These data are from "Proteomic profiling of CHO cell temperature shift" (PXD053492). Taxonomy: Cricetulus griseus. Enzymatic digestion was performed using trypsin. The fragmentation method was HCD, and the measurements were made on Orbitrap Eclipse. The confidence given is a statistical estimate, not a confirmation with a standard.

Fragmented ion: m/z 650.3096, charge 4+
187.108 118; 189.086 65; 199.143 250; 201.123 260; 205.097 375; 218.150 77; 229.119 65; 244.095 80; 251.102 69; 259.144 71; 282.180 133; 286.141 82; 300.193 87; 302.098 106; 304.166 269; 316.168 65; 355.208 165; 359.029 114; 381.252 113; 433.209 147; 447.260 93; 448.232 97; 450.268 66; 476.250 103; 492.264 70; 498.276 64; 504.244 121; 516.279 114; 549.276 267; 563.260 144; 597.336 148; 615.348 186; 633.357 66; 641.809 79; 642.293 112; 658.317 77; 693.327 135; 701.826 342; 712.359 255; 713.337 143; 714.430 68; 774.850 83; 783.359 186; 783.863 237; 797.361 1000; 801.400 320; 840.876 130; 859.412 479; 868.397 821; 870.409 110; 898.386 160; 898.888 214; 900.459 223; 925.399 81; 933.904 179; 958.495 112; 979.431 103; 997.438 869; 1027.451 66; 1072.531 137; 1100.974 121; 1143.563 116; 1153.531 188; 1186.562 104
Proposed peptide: VVTVFSVADDYSENNVFYGHHAK
ID confidence: 0.99
Other candidates: none close
Formula: C118H168N30O37
Precursor mass error: -3.6 ppm
Matched intensity: 41%
Bond coverage: 17 of 22
Observed mass: 2597.209 Da
Residues whose order the peaks leave open: V4-S6, Y18-G19, A22-K23
Fragment annotation:
187.108 118 unknown; 189.086 65 unknown; 199.143 250 b2; 201.123 260 y2-NH3; 205.097 375 unknown; 218.150 77 y2; 229.119 65 unknown; 244.095 80 unknown; 251.102 69 unknown; 259.144 71 unknown; 282.180 133 b3-H2O; 286.141 82 int(VAD); 300.193 87 b3; 302.098 106 int(ADD); 304.166 269 unknown; 316.168 65 unknown; 355.208 165 y3; 359.029 114 unknown; 381.252 113 b4-H2O; 433.209 147 unknown; 447.260 93 int(VTVF); 448.232 97 unknown; 450.268 66 unknown; 476.250 103 unknown; 492.264 70 y4; 498.276 64 unknown; 504.244 121 unknown; 516.279 114 unknown; 549.276 267 unknown; 563.260 144 unknown; 597.336 148 unknown; 615.348 186 b6-H2O; 633.357 66 b6; 641.809 79 unknown; 642.293 112 unknown; 658.317 77 y11++; 693.327 135 y12-NH3++; 701.826 342 y12++; 712.359 255 y6; 713.337 143 unknown; 714.430 68 b7-H2O; 774.850 83 y13-NH3++; 783.359 186 y13++; 783.863 237 y13++ M+1; 797.361 1000 unknown; 801.400 320 unknown; 840.876 130 y14++; 859.412 479 y7; 868.397 821 unknown; 870.409 110 unknown; 898.386 160 y15++; 898.888 214 y15++ M+1; 900.459 223 unknown; 925.399 81 y16-NH3++; 933.904 179 y16++; 958.495 112 y8; 979.431 103 unknown; 997.438 869 unknown; 1027.451 66 unknown; 1072.531 137 y9; 1100.974 121 unknown; 1143.563 116 unknown; 1153.531 188 unknown; 1186.562 104 y10
Looks chimeric with: FGVEAFSDC[Carbamidomethyl]LR (2+, m/z 650.80): 205.097 b2 | 304.166 b3 | 433.209 b4 | 448.232 y3 | 504.244 b5 | 563.260 y4 | 797.361 y6 | 868.397 y7 | 997.438 y8 | 1153.531 y10